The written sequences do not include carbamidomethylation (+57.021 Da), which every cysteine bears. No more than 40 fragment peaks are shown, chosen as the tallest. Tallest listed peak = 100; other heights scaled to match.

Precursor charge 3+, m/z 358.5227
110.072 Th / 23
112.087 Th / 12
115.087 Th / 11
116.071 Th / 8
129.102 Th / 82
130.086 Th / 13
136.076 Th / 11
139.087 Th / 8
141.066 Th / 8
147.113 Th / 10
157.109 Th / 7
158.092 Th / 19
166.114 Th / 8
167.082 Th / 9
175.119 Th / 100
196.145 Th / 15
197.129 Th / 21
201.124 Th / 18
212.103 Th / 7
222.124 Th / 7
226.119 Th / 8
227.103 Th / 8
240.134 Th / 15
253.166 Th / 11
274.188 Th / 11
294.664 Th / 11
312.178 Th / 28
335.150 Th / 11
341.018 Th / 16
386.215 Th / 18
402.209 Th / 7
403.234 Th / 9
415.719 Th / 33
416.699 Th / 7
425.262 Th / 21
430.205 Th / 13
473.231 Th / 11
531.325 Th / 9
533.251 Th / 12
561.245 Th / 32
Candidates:
#1 KDIRPECR (confidence 99%)
Elemental formula: C43H76N16O14S | Calculated mass: 1072.5448 Da | Precursor error: +1.4 ppm | Share of listed intensity explained: 35% | Cleavages seen: 5 of 7 | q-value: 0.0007 | Organism: Mus musculus | Observed mass: 1072.546 Da
Labelled peaks:
- 112.09: imm. R-NH3
- 157.11: y1-H2O
- 158.09: y1-NH3
- 175.12: y1
- 226.12: b2-H2O
- 227.10: b2-NH3
- 335.15: y2
- 415.72: y6(2+)
- 473.23: y7(2+)
- 561.25: y4

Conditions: Species: Mus musculus. Sample conditions: strain: C57BL/6J; material: isolated lung alveolar type 2 cells; genotype: wild type (WT/CreERT). Protease: trypsin. The measurements used Q Exactive HF as the mass spectrometer and HCD for fragmentation.